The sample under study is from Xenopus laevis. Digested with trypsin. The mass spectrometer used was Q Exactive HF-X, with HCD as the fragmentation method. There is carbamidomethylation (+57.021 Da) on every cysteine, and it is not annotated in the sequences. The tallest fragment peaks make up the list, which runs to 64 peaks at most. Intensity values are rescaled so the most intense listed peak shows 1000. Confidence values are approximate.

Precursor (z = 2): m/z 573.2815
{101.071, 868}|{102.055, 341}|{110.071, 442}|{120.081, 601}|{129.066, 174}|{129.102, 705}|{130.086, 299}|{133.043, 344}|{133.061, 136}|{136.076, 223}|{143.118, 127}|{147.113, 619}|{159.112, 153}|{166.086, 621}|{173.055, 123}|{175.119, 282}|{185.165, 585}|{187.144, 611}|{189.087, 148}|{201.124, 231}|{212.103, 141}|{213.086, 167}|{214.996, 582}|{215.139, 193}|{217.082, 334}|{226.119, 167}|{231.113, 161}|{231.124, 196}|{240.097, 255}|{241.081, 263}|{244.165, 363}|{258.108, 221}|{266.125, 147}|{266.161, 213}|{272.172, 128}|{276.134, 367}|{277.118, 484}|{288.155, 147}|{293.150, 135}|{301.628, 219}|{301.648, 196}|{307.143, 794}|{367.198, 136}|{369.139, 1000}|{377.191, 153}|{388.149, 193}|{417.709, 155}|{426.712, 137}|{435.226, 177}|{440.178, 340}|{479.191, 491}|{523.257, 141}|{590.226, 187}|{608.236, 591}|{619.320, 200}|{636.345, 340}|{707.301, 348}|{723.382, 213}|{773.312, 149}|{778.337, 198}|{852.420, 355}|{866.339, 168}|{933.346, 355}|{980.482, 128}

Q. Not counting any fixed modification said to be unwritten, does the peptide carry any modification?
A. None.

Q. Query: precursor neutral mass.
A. By the relation M = (m/z − 1.00728) × 2, M is 1144.548 Da.

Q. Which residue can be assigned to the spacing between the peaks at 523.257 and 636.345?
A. Here the gap is 113.088, a match for leucine or isoleucine (L/I) with its residue mass of 113.084.

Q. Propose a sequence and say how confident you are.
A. KHQELSEQF, 99%

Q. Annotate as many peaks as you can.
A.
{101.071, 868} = immonium Q|{102.055, 341} = immonium E|{110.071, 442} = immonium H|{120.081, 601} = immonium F|{129.066, 174} = ?|{129.102, 705} = ?|{130.086, 299} = ?|{133.043, 344} = ?|{133.061, 136} = ?|{136.076, 223} = ?|{143.118, 127} = ?|{147.113, 619} = ?|{159.112, 153} = ?|{166.086, 621} = y1+|{173.055, 123} = ?|{175.119, 282} = ?|{185.165, 585} = ?|{187.144, 611} = ?|{189.087, 148} = ?|{201.124, 231} = ?|{212.103, 141} = ?|{213.086, 167} = ?|{214.996, 582} = ?|{215.139, 193} = ?|{217.082, 334} = ?|{226.119, 167} = ?|{231.113, 161} = ?|{231.124, 196} = ?|{240.097, 255} = ?|{241.081, 263} = ?|{244.165, 363} = ?|{258.108, 221} = ?|{266.125, 147} = ?|{266.161, 213} = b2+|{272.172, 128} = ?|{276.134, 367} = y2-H2O+|{277.118, 484} = y2-NH3+|{288.155, 147} = ?|{293.150, 135} = ?|{301.628, 219} = ?|{301.648, 196} = ?|{307.143, 794} = ?|{367.198, 136} = ?|{369.139, 1000} = ?|{377.191, 153} = b3-NH3+|{388.149, 193} = ?|{417.709, 155} = b7-H2O++|{426.712, 137} = b7++|{435.226, 177} = ?|{440.178, 340} = ?|{479.191, 491} = ?|{523.257, 141} = b4+|{590.226, 187} = ?|{608.236, 591} = ?|{619.320, 200} = b5-NH3+|{636.345, 340} = b5+|{707.301, 348} = ?|{723.382, 213} = b6+|{773.312, 149} = ?|{778.337, 198} = ?|{852.420, 355} = b7+|{866.339, 168} = ?|{933.346, 355} = ?|{980.482, 128} = b8+

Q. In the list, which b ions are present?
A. b2, b4, b5, b6, b7 and b8.